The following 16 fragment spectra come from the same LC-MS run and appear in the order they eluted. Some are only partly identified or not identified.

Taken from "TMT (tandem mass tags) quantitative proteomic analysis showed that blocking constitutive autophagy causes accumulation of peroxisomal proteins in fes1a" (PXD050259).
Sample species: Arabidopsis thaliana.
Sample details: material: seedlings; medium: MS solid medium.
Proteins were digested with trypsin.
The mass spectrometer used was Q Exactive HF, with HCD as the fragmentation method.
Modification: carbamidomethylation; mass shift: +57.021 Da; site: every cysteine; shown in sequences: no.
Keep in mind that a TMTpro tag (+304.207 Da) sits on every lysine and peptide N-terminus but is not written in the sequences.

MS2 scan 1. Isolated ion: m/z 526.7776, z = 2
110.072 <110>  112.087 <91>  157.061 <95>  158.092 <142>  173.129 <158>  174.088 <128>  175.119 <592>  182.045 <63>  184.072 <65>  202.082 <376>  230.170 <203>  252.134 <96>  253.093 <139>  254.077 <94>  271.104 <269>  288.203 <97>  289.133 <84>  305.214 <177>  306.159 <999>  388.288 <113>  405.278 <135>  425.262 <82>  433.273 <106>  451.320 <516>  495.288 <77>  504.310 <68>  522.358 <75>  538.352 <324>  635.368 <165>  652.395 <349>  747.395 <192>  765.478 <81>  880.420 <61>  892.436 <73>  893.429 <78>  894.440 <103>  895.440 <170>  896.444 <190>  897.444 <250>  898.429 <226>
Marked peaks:
y1 +R 175.119
y2 +M 306.159
b1 +Q 433.273
b2 +A 504.310
b5 +AGD 747.395
y1-NH3 158.092
y2-NH3 289.133
a1 405.278
Imm-R-NH3 112.087
tag ion 305.214
Match: QAAGDMR (prob. 0.90)
Calculated mass: 1051.5405 Da; Matched intensity: 35%

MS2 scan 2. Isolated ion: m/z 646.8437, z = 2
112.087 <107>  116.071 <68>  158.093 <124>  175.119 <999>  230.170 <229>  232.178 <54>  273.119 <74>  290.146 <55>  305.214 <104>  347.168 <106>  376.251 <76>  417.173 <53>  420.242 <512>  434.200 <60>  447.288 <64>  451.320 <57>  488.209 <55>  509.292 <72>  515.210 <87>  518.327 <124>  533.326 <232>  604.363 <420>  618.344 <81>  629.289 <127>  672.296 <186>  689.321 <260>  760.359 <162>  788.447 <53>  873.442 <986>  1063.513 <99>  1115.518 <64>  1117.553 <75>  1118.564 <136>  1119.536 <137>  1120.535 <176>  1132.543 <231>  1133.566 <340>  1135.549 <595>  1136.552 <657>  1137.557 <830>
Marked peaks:
y1 +R 175.119
y2 +D 290.146
y4 +GS 434.200
y7 +PSA 689.321
y8 +A 760.359
y9 +I 873.442
b1 +D 420.242
b2 +I 533.326
b3 +A 604.363
b5 +PS 788.447
b9 1118.564
y1-NH3 158.093
y2-NH3 273.119
y4-NH3 417.173
y5-NH3 488.209
y7-NH3 672.296
internal PSAGSD 515.210
Imm-R-NH3 112.087
tag ion 305.214
Match: DIAPSAGSDR (prob. 0.99)
Calculated mass: 1291.6693 Da; Matched intensity: 52%

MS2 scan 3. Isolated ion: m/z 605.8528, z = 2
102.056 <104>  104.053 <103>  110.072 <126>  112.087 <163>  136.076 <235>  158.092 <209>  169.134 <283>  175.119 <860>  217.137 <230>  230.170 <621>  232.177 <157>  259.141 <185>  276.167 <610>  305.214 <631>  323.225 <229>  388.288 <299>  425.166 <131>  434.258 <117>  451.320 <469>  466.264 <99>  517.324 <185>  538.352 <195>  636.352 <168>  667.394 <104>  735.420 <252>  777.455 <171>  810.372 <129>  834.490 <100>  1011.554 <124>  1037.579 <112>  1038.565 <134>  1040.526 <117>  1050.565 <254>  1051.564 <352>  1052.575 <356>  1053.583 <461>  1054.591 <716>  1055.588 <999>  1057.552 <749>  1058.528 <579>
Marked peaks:
y1 +R 175.119
y2 +T 276.167
y7 777.455
b1 +E 434.258
b3 +TT 636.352
b4 +V 735.420
b5 +V 834.490
y1-NH3 158.092
y2-NH3 259.141
Imm-E 102.056
Imm-R-NH3 112.087
tag ion 305.214
Match: ETTVVTTR (prob. 0.99)
Calculated mass: 1209.6890 Da; Matched intensity: 29%

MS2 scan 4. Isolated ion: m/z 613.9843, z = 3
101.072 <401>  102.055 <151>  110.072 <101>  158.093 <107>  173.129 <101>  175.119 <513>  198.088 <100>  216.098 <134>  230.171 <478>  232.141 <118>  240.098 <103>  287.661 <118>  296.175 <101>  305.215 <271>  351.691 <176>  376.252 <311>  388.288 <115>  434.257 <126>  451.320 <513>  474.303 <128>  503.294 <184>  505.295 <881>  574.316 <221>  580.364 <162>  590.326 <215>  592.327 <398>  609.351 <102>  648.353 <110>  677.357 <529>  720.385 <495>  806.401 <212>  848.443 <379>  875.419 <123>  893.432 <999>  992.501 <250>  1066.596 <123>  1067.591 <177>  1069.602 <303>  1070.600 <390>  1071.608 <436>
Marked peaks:
y1 +R 175.119
y2 +G 232.141
y5 +GTI 503.294
y6 +S 590.326
y7 +S 677.357
y8 +E 806.401
y9 +S 893.432
y10 +V 992.501
b1 +A 376.252
b2 +E 505.295
b3 +S 592.327
b4 +Q 720.385
b5 +Q 848.443
y1-NH3 158.093
y9-H2O 875.419
b3-H2O 574.316
internal SQ-H2O 198.088
internal SQ 216.098
Imm-Q 101.072
Imm-E 102.055
tag ion 305.215
Match: AESQQVSESSGTIGR (prob. 0.99)
Calculated mass: 1838.9295 Da; Matched intensity: 64%

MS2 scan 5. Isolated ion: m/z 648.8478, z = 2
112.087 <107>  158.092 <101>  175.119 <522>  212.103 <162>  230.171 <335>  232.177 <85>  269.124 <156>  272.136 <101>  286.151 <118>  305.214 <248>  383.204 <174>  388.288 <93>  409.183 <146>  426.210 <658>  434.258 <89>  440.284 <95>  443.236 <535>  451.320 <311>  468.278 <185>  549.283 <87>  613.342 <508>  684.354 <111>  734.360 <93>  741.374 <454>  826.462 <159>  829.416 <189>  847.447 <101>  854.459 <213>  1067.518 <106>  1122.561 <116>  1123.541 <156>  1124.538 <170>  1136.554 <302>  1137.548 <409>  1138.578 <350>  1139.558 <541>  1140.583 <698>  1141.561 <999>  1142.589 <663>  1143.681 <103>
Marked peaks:
y1 +R 175.119
y4 +PGN 443.236
y6 +GI 613.342
y8 +SE 829.416
b1 +Y 468.278
b3 +SE 684.354
b4 +G 741.374
b5 +I 854.459
y1-NH3 158.092
y2-NH3 272.136
y4-NH3 426.210
a1 440.284
a5 826.462
internal PGN 269.124
Imm-R-NH3 112.087
tag ion 305.214
Match: YSEGIPGNR (prob. 0.99)
Calculated mass: 1295.6795 Da; Matched intensity: 40%

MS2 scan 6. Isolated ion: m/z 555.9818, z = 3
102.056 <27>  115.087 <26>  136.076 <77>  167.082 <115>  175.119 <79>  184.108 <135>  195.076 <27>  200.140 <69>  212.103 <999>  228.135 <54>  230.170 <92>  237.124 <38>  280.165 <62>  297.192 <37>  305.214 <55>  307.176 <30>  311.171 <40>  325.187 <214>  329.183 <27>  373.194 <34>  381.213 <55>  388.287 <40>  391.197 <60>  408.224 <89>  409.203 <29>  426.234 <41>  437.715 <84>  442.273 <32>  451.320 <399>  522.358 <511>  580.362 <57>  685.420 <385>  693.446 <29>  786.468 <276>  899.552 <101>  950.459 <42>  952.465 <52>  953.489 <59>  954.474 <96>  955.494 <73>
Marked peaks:
y1 +K 451.320
y2 +E 580.362
y3 +L 693.446
b1 +H 442.273
b4(2+) +SSE 373.194
b5(2+) +E 437.715
Imm-E 102.056
tag ion 305.214
Match: HSSEEVLEK (prob. 0.90)
Calculated mass: 1664.9230 Da; Matched intensity: 15%

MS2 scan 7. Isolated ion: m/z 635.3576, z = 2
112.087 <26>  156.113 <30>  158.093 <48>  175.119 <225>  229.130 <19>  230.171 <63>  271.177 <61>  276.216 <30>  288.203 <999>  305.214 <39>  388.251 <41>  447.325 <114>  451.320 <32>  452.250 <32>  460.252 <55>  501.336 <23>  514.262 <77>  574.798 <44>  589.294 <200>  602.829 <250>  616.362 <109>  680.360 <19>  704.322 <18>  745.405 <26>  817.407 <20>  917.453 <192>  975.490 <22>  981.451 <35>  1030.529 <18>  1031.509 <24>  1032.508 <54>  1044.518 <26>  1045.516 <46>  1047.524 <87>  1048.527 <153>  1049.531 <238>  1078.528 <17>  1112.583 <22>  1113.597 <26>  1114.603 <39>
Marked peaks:
y1 +R 175.119
y1-NH3 158.093
y2-NH3 229.130
a2 447.325
Imm-R-NH3 112.087
tag ion 305.214
Match: AVVAESYAR (prob. 0.60)

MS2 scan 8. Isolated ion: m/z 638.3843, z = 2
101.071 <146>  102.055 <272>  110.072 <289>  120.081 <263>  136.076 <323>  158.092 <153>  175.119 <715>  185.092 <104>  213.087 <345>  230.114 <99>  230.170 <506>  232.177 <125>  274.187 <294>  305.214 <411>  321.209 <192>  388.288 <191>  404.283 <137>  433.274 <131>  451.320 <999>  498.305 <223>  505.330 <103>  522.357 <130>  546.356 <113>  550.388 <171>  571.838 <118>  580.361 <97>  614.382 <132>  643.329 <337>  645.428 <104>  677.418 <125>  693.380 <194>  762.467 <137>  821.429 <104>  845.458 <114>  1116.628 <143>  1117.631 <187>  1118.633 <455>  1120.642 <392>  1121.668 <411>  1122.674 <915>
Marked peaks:
y1 +R 175.119
y2 +V 274.187
b1 +Q 433.274
b2 +I 546.356
b3 +V 645.428
y1-NH3 158.092
Imm-Q 101.071
Imm-E 102.055
tag ion 305.214
Match: QIVVEEVR (prob. 0.90)
Calculated mass: 1274.7519 Da; Matched intensity: 22%

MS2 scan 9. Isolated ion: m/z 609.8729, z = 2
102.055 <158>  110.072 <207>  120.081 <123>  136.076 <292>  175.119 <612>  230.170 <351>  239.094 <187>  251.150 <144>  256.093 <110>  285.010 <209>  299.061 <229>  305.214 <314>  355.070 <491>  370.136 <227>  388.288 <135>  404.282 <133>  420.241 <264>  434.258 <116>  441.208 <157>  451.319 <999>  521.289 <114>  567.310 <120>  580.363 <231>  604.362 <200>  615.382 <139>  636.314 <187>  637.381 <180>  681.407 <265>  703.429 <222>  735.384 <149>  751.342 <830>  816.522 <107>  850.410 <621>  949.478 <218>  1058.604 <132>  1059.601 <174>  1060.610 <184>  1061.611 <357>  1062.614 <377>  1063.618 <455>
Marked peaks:
y1 +R 175.119
y5 615.382
b1 +V 404.282
b3 +AE 604.362
b4 +V 703.429
Imm-E 102.055
tag ion 305.214
Match: VAEVIVER (prob. 0.90)
Calculated mass: 1217.7304 Da; Matched intensity: 17%

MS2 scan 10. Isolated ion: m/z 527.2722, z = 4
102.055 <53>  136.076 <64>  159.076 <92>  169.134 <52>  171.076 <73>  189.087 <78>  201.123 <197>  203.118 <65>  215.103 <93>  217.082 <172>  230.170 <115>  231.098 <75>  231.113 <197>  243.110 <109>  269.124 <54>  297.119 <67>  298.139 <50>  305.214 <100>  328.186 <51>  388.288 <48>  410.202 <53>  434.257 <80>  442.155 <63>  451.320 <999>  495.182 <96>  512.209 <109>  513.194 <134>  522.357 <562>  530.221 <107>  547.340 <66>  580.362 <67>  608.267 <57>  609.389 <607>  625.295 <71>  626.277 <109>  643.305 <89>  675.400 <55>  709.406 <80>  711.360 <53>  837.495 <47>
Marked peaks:
y1 +K 451.320
y2 +A 522.357
b1 +E 434.257
b2 +I 547.340
b3 +Q 675.400
Imm-E 102.055
Imm-Y 136.076
tag ion 305.214
Match: EIQNQYDEMEAK (prob. 0.90)
Calculated mass: 2105.0596 Da; Matched intensity: 37%

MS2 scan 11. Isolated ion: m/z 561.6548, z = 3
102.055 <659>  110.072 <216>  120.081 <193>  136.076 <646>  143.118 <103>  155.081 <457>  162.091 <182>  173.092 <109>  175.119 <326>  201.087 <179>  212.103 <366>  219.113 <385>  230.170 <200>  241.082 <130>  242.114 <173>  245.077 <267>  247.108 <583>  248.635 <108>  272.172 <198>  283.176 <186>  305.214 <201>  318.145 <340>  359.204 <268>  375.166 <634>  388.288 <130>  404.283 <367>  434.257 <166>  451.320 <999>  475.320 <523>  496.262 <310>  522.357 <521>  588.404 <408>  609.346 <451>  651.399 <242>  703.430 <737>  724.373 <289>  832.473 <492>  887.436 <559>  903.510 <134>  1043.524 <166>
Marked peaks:
y1 +K 451.320
y2 +A 522.357
y3 +E 651.399
b1 +V 404.283
b2 +A 475.320
b3 +L 588.404
b4 +D 703.430
b5 +E 832.473
b6 +A 903.510
Imm-E 102.055
tag ion 305.214
Match: VALDEAEEAK (prob. 0.99)
Calculated mass: 1681.9384 Da; Matched intensity: 39%

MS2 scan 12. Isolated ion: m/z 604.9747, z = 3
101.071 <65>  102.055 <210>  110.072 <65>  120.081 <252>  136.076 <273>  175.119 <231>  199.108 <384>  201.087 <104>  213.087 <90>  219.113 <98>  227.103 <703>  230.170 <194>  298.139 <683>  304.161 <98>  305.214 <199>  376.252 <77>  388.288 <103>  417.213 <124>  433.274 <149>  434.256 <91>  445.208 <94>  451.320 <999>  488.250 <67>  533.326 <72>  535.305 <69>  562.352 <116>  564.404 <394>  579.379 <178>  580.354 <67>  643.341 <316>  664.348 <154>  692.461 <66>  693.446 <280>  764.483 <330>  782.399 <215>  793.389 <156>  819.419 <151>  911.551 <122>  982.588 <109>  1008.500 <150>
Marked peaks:
y1 +R 175.119
y2 +E 304.161
y5 +PIE 643.341
b1 +Q 433.274
b4 +FSD 782.399
Imm-Q 101.071
Imm-E 102.055
Imm-F 120.081
tag ion 305.214
Match: QFSDM(+15.99)IQPIEER (prob. 0.90)
Calculated mass: 1811.9048 Da; Matched intensity: 21%

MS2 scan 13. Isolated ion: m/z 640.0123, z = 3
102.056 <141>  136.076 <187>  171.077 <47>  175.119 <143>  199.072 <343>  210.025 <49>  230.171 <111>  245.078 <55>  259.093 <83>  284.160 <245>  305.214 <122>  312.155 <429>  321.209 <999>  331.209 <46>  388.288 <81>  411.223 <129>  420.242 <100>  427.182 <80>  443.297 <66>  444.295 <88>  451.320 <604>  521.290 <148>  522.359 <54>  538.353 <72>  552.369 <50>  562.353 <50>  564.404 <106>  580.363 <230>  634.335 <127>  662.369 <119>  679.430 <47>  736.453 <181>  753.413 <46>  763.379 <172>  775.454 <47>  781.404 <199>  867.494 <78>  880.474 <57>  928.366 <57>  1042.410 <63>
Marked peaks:
y1 +K 451.320
y2 +L 564.404
b2 +SE 521.290
b4 +PY 781.404
b5 +V 880.474
a4 753.413
prec-NH3(3+) 634.335
Imm-E 102.056
Imm-Y 136.076
tag ion 305.214
Match: SEPYVTEDELK (prob. 0.98)
Calculated mass: 1917.0228 Da; Matched intensity: 29%

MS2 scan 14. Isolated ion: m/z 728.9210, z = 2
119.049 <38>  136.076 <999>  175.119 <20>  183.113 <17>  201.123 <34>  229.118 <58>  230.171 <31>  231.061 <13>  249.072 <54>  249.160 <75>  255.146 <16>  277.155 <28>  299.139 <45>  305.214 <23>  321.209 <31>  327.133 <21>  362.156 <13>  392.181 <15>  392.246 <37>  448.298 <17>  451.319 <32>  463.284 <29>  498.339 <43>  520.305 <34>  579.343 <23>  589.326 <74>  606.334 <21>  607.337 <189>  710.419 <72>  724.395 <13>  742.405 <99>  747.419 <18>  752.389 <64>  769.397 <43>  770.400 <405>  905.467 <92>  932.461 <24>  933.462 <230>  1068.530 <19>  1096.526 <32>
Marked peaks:
y1 +R 175.119
y4 +LLP 498.339
y6 +PD 710.419
b4 747.419
y2-NH3 255.146
tag ion 305.214
Match: VVEDPDLLPR (prob. 0.90)
Calculated mass: 1455.8258 Da; Matched intensity: 6%

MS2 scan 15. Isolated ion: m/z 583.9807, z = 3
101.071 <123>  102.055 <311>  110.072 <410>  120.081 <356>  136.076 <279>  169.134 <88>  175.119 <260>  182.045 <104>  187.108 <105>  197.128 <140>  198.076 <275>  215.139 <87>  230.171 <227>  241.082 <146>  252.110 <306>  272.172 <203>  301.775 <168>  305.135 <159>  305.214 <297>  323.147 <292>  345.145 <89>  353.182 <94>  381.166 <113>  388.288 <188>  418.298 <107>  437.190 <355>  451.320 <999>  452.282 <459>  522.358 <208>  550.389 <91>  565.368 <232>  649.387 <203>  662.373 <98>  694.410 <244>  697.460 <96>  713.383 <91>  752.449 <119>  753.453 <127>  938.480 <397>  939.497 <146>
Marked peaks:
y1 +K 451.320
y3 +DM(+15.99) 713.383
b1 +F 452.282
b2 +L 565.368
b3 +E 694.410
b5 +ED 938.480
y3-CH4SO 649.387
Imm-E 102.055
Imm-F 120.081
tag ion 305.214
Match: FLEEDVDM(+15.99)K (prob. 0.99)
Calculated mass: 1748.9152 Da; Matched intensity: 41%

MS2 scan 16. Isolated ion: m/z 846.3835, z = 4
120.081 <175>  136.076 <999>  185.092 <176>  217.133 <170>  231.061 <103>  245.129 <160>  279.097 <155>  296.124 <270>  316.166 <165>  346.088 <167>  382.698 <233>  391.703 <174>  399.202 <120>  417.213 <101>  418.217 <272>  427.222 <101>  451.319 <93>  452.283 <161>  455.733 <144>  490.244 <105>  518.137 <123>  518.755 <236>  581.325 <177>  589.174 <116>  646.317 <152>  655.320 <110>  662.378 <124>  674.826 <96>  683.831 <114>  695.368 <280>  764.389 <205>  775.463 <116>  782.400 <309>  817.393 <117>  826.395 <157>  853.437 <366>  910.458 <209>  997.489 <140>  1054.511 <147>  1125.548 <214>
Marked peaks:
y2 +YN 296.124
b1 +F 452.283
b2 +E 581.325
b3 +N 695.368
b4 +S 782.400
b5 +A 853.437
b6 +G 910.458
b7 +S 997.489
b8 +G 1054.511
b9 +A 1125.548
y2-NH3 279.097
b4-H2O 764.389
internal PF-CO 217.133
internal DD 231.061
internal PF 245.129
internal PFA 316.166
internal DDD 346.088
internal PFAT 417.213
Imm-F 120.081
Imm-Y 136.076
Match: FENSAGSGATTGVADPFATSAAAAGDDDDLYN (prob. 0.90)
Calculated mass: 3381.5082 Da; Matched intensity: 62%